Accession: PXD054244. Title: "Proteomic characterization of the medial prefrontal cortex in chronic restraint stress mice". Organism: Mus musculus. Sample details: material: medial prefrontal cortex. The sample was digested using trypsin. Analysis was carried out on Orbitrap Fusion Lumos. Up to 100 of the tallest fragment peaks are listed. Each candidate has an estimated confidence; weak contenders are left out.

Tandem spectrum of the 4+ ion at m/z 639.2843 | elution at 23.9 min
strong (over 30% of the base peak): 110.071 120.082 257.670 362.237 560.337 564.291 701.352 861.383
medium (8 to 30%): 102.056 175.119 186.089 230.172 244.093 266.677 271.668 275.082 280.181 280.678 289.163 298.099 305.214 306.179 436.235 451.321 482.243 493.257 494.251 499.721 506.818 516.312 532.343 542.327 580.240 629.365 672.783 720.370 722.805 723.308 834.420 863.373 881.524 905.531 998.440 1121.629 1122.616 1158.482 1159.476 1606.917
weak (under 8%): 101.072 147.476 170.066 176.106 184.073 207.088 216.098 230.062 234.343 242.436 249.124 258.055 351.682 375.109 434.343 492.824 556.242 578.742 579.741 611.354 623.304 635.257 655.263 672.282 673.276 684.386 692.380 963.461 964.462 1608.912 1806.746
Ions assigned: y1 = 175.119, y3 = 289.163, y4 = 436.235, y5 = 493.257, y6 = 564.291, y7 = 701.352, y8 = 861.383, y9 = 998.440, y9^2 = 499.721, y10 = 1158.482, y10^2 = 579.741, y12^2 = 672.282, y13^2 = 722.805, b1 = 362.237, b3 = 560.337, b4 = 720.370, b5 = 834.420, b6 = 963.461, y11-NH3^2 = 635.257, b3-H2O = 542.327, a3 = 532.343, a4 = 692.380, GQ internal = 186.089, NE-CO internal = 216.098, NE internal = 244.093, FT internal = 249.124, C(cam)N internal = 275.082, C(cam)H internal = 298.099, imm. Q = 101.072, imm. E = 102.056, imm. H = 110.071, imm. F = 120.082, tag ion = 305.214, y10^2+i = 580.240, y13^2+i = 723.308, b6+i = 964.462, y10+i = 1159.476
Likeliest peptide: (tmtpro)-GPTC(cam)NEFTGQC(cam)HC(cam)HAGFGGR 99%
PTMs: a TMTpro tag on the N-terminus, carbamidomethylation on C4, carbamidomethylation on C11 and carbamidomethylation on C13; Mass error: +2.4 ppm; Organism: Mus musculus; Precursor neutral mass: 2553.108 Da; Order not fixed by the main ion series: P2-T3, G9-Q10